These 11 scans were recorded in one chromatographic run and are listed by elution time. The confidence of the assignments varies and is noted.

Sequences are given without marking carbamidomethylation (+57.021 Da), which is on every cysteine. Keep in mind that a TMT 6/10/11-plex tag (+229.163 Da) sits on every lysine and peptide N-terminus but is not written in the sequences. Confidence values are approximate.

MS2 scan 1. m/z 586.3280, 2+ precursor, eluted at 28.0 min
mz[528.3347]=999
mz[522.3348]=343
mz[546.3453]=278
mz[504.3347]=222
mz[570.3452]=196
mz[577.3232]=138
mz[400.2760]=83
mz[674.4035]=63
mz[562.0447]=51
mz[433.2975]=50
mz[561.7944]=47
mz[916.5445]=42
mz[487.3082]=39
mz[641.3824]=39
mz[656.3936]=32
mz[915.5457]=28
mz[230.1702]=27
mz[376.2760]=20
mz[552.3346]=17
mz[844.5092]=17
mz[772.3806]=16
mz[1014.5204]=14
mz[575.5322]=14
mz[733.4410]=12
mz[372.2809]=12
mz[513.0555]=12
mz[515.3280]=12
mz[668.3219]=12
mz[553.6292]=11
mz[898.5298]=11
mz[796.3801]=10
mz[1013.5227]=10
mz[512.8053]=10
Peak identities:
m/z 376.2760: y1 +K
m/z 433.2975: y2 +G
m/z 504.3347: y3 +A
m/z 772.3806: y5 +TS(+79.97)
m/z 400.2760: b2 +GL
m/z 668.3219: b4 +TS(+79.97)
m/z 796.3801: b6 +AG
m/z 487.3082: y3-NH3
m/z 674.4035: y5-H3PO4
m/z 570.3452: b4-H3PO4
m/z 641.3824: b5-H3PO4
m/z 372.2809: a2
m/z 577.3232: p-H2O++
m/z 230.1702: intact tag
Peptide candidates:
#1 GLTS(+79.97)AGK (85%)
#2 GLT(+79.97)SAGK (15%)
Modified residues: phosphorylation on S4; Theoretical neutral mass: 1170.6415 Da; Precursor mass error: -0.1 ppm; Bonds covered: 4 of 6; Taxon: Plasmodium falciparum; Order not shown by the fragments: G1-L2, T3-S4

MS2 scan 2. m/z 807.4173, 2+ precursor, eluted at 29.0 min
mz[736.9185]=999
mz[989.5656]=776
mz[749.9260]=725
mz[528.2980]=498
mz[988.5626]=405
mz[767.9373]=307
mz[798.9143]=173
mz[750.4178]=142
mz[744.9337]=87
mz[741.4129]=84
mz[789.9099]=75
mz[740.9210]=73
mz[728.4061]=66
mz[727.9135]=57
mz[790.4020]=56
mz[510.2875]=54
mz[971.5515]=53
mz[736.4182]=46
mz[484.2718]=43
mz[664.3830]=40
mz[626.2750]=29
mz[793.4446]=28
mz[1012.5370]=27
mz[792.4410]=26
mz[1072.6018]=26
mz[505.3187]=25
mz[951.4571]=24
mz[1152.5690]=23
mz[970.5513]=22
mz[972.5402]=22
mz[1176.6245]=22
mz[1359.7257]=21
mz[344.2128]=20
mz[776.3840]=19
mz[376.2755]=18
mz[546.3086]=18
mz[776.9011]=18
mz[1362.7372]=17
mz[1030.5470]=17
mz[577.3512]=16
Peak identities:
m/z 376.2755: y1 +K
m/z 577.3512: y3 +SN
m/z 664.3830: y4 +S
m/z 792.4410: y5 +Q
m/z 988.5626: y7 +PV
m/z 344.2128: b1 +N
m/z 626.2750: b3 +TT(+79.97)
m/z 970.5513: y7-H2O
m/z 528.2980: b3-H3PO4
Peptide candidates:
#1 NTT(+79.97)PVQSSNK (80%)
#2 NT(+79.97)TPVQSSNK (20%)
Taxon: Plasmodium falciparum

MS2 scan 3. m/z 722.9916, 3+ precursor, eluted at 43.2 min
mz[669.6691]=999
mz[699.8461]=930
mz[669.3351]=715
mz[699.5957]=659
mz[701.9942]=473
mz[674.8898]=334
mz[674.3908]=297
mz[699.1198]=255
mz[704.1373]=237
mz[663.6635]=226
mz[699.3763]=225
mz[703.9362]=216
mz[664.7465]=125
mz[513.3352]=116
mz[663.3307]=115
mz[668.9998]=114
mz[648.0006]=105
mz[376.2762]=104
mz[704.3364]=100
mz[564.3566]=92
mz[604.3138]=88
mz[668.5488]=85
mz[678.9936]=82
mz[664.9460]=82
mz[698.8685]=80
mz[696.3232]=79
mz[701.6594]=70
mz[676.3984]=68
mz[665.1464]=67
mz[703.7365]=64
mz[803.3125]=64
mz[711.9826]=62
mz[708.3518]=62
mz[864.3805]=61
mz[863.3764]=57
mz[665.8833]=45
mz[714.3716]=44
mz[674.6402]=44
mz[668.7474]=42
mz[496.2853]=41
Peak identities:
m/z 376.2762: y1 +K
m/z 513.3352: y2 +H
m/z 676.3984: y3 +Y
m/z 863.3764: b5
m/z 701.6594: p-CH4SO+++
m/z 864.3805: b5 M+1
Peptide candidates:
#1 M(+15.99)EQNDM(+15.99)SNS(+79.97)LYHK (55%)
#2 M(+15.99)EQNDM(+15.99)S(+79.97)NSLYHK (35%)
Taxon: Plasmodium falciparum

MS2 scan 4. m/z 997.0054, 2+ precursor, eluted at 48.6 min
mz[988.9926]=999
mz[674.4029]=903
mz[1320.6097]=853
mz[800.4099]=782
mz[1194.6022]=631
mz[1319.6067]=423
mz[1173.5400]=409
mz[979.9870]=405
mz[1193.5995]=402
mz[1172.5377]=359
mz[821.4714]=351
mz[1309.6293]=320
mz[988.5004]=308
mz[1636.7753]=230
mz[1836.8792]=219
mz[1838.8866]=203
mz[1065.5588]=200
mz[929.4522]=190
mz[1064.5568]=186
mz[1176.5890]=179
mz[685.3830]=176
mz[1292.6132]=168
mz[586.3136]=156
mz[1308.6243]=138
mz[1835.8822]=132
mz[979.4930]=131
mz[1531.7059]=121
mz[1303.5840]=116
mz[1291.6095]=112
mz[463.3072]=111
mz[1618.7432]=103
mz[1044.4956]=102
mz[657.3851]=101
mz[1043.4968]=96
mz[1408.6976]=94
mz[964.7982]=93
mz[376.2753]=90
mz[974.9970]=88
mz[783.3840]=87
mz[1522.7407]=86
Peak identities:
m/z 376.2753: y1 +K
m/z 463.3072: y2 +S
m/z 674.4029: y4 +PN
m/z 821.4714: y5 +F
m/z 1064.5568: y7 +NE
m/z 1193.5995: y8 +E
m/z 1308.6243: y9 +D
m/z 586.3136: b3 +QNN
m/z 685.3830: b4 +V
m/z 800.4099: b5 +D
m/z 929.4522: b6 +E
m/z 1043.4968: b7 +N
m/z 1172.5377: b8 +E
m/z 1319.6067: b9 +F
m/z 1291.6095: y9-NH3
m/z 1618.7432: y12-NH3
m/z 783.3840: b5-NH3
m/z 657.3851: a4
m/z 988.5004: p-NH3++
m/z 1044.4956: b7 M+1
m/z 1065.5588: y7 M+1
m/z 1173.5400: b8 M+1
m/z 1292.6132: y9-NH3 M+1
Peptide candidates:
#1 QNNVDENEFPNSK (99%)
Modified residues: only the fixed ones; Theoretical neutral mass: 1991.9954 Da; Precursor mass error: +0.4 ppm; Bonds covered: 9 of 12; Taxon: Plasmodium falciparum; Order not shown by the fragments: Q1-N3, P10-N11

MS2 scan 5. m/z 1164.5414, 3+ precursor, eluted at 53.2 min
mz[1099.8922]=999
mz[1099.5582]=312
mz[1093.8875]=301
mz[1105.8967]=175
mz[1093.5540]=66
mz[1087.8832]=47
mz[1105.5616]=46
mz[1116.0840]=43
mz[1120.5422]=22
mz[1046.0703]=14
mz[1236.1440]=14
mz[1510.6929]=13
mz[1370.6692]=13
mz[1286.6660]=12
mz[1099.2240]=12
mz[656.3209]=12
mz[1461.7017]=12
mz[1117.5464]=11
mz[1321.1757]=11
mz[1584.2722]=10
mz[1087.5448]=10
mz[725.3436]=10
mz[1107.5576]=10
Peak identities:
m/z 656.3209: b4-H3PO4
Peptide candidates:
#1 ENNS(+79.97)S(+79.97)THNEHEENVQNTYELKK (15%)
#2 ENNS(+79.97)STHNEHEENVQNT(+79.97)YELKK (10%)
#3 ENNSS(+79.97)THNEHEENVQNT(+79.97)YELKK (10%)
#4 ENNS(+79.97)ST(+79.97)HNEHEENVQNTYELKK (5%)

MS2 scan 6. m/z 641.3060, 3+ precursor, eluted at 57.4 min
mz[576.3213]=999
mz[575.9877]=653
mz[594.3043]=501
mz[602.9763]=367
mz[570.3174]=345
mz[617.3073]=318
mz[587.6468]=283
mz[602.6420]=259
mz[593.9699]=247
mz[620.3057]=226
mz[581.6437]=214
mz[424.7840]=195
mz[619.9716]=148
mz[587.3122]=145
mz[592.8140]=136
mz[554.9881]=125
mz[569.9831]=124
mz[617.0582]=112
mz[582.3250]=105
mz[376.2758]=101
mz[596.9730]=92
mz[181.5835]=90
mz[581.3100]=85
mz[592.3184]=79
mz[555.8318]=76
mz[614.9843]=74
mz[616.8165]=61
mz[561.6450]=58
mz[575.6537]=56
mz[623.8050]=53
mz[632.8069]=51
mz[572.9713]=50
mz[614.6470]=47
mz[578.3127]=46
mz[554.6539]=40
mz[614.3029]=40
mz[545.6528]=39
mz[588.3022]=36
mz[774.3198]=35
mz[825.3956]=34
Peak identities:
m/z 376.2758: y1 +K
m/z 424.7840: y3++ +KD
m/z 555.8318: y5++ +FD
m/z 619.9716: p-CH4SO+++
m/z 620.3057: p-CH4SO+++ M+1
Peptide candidates:
#1 S(+79.97)M(+15.99)TS(+79.97)FDKDK (55%)
#2 S(+79.97)M(+15.99)T(+79.97)SFDKDK (25%)
#3 SM(+15.99)T(+79.97)S(+79.97)FDKDK (10%)
Taxon: Plasmodium falciparum

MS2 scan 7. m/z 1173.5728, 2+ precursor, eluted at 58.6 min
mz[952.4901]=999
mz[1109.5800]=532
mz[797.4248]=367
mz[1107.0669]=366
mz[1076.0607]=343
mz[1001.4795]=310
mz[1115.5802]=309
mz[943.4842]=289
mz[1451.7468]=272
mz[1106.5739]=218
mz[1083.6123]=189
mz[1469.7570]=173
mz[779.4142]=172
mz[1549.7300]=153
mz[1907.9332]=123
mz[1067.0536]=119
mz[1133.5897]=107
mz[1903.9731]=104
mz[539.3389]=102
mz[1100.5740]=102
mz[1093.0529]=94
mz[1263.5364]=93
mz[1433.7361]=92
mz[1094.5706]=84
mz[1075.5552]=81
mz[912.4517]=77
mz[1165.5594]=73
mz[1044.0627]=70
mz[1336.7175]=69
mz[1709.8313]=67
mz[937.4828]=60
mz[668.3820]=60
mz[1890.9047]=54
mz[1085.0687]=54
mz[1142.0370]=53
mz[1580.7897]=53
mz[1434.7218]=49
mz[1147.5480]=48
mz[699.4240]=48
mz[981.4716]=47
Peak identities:
m/z 539.3389: y2 +YK
m/z 668.3820: y3 +E
m/z 797.4248: y4 +E
m/z 912.4517: y5 +D
m/z 1263.5364: y8 +PSS(+79.97)
m/z 1001.4795: y15++
m/z 699.4240: b5
m/z 1083.6123: b8 +NNR
m/z 1549.7300: b12
m/z 779.4142: y4-H2O
m/z 981.4716: y6-H3PO4
m/z 1165.5594: y8-H3PO4
m/z 1903.9731: y15-H3PO4
m/z 952.4901: y15-H3PO4++
m/z 1336.7175: b11-H3PO4
m/z 1451.7468: b12-H3PO4
m/z 1580.7897: b13-H3PO4
m/z 1709.8313: b14-H3PO4
Peptide candidates:
#1 DGAIINNRPSS(+79.97)DEEYK (75%)
#2 DGAIINNRPS(+79.97)SDEEYK (25%)
Taxon: Plasmodium falciparum

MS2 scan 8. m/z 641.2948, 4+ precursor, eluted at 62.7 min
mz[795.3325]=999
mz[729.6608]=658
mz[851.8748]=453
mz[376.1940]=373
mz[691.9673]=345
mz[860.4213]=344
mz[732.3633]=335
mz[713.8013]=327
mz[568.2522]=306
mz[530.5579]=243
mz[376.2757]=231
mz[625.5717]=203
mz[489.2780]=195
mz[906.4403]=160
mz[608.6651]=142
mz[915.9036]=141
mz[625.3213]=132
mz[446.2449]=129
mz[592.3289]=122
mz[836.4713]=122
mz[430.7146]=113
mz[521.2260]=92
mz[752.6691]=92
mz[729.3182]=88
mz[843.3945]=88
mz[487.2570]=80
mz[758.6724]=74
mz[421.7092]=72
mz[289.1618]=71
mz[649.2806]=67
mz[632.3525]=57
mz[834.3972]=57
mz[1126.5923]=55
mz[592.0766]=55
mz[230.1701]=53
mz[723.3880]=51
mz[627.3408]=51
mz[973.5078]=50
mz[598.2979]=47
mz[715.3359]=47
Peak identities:
m/z 289.1618: y2 +NR
m/z 376.1940: y3 +S
m/z 489.2780: y4 +L
m/z 732.3633: y6 +DQ
m/z 860.4213: y7 +Q
m/z 430.7146: y7++
m/z 973.5078: y8 +I
m/z 487.2570: y8++
m/z 649.2806: b9++
m/z 713.8013: b10++ +E
m/z 795.3325: b11++ +Y
m/z 530.5579: b11+++
m/z 851.8748: b12++ +I
m/z 568.2522: b12+++
m/z 915.9036: b13++ +Q
m/z 691.9673: b15+++ +DQ
m/z 729.6608: b16+++ +L
m/z 758.6724: b17+++ +S
m/z 715.3359: y6-NH3
m/z 843.3945: y7-NH3
m/z 421.7092: y7-H2O++
m/z 230.1701: intact tag
Peptide candidates:
#1 SRSHFS(+79.97)GDNEYIQDQLSNR (55%)
#2 SRS(+79.97)HFSGDNEYIQDQLSNR (20%)
#3 S(+79.97)RSHFSGDNEYIQDQLSNR (15%)
Taxon: Plasmodium falciparum

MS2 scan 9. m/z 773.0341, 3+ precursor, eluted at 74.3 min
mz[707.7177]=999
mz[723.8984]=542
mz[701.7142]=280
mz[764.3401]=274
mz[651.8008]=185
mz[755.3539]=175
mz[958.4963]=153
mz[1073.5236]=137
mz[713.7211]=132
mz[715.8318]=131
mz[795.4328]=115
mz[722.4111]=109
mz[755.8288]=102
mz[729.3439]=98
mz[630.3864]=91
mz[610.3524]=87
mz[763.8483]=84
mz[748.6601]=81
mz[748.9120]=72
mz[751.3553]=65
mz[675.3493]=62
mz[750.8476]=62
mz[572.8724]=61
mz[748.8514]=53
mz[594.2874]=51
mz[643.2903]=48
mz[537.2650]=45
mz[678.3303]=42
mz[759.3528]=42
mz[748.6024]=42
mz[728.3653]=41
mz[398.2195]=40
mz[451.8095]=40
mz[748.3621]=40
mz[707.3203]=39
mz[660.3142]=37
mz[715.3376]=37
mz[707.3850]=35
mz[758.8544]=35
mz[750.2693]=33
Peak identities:
m/z 451.8095: y5++
m/z 572.8724: y7++ +IE
m/z 630.3864: y8++ +D
m/z 722.4111: y10-H3PO4++
m/z 678.3303: b4-H3PO4
Peptide candidates:
#1 YS(+79.97)TDS(+79.97)DDIERRLTK (65%)
#2 YST(+79.97)DS(+79.97)DDIERRLTK (25%)
Taxon: Plasmodium falciparum

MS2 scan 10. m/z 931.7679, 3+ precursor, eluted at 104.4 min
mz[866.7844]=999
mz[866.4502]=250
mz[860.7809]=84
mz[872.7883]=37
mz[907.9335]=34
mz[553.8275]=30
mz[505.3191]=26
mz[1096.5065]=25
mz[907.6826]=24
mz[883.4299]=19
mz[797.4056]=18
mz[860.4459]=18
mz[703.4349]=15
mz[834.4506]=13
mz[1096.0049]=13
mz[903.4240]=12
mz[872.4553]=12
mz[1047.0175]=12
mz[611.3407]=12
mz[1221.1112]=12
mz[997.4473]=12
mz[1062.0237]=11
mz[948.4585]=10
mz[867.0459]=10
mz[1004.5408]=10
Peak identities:
m/z 505.3191: y2 +EK
m/z 553.8275: y5++ +EKD
m/z 611.3407: y6++ +D
m/z 797.4056: y9++ +NEE
m/z 703.4349: b4
m/z 1096.0049: b14-H3PO4++
m/z 1096.5065: b14-H3PO4++ M+1
Peptide candidates:
#1 FVNIYS(+79.97)S(+79.97)NEEDEKDEK (70%)
#2 FVNIY(+79.97)SS(+79.97)NEEDEKDEK (10%)
#3 FVNIY(+79.97)S(+79.97)SNEEDEKDEK (10%)
Taxon: Plasmodium falciparum

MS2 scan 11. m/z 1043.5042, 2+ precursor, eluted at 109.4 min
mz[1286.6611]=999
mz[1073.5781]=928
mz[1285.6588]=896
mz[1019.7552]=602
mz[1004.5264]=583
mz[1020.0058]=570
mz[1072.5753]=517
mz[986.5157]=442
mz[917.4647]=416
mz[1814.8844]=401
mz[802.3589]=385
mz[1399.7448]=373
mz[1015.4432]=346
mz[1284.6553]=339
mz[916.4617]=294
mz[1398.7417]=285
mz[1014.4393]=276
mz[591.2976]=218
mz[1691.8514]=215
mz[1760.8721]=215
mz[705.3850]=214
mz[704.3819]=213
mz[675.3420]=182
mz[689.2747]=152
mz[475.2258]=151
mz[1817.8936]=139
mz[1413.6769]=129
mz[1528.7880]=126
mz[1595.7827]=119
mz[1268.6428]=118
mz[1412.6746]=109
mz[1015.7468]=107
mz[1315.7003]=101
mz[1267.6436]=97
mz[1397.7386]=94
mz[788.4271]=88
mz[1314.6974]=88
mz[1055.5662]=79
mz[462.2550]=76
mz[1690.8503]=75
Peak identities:
m/z 475.2258: y4
m/z 675.3420: y6 +TV
m/z 788.4271: y7 +I
m/z 1072.5753: y10 +GNI
m/z 1284.6553: y12 +PD
m/z 1397.7386: y13 +L
m/z 689.2747: b3 +S(+79.97)YE
m/z 802.3589: b4 +L
m/z 1014.4393: b6 +PD
m/z 462.2550: b2-H3PO4
m/z 591.2976: b3-H3PO4
m/z 704.3819: b4-H3PO4
m/z 916.4617: b6-H3PO4
m/z 1015.4432: b6 M+1
Peptide candidates:
#1 S(+79.97)YELPDGNIITVGNER (90%)
Modified residues: phosphorylation on S1; Theoretical neutral mass: 2084.9983 Da; Precursor mass error: -2.1 ppm; Bonds covered: 6 of 15; Taxon: Plasmodium falciparum; Order not shown by the fragments: S1-E3, P5-D6, G7-I9, T11-V12, G13-R16

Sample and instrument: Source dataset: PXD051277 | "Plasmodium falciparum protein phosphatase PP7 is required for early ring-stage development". Species: Plasmodium falciparum 3D7. Recorded for this sample: strain: 3D7 DiCre PP7-HA:loxP; material: schizonts (saponin-lysed parasite pellet); medium: RPMI 1640 with Albumax II in human erythrocytes; extract: SMOAC phosphopeptide enrichment, basic reversed-phase fractionation; tmt channels: vehicle (DMSO) vs rapamycin-induced PP7 disruption, 5 each; fraction: fraction 4. Digestion was done with trypsin. Fragmentation by CID; spectra measured on Orbitrap Eclipse.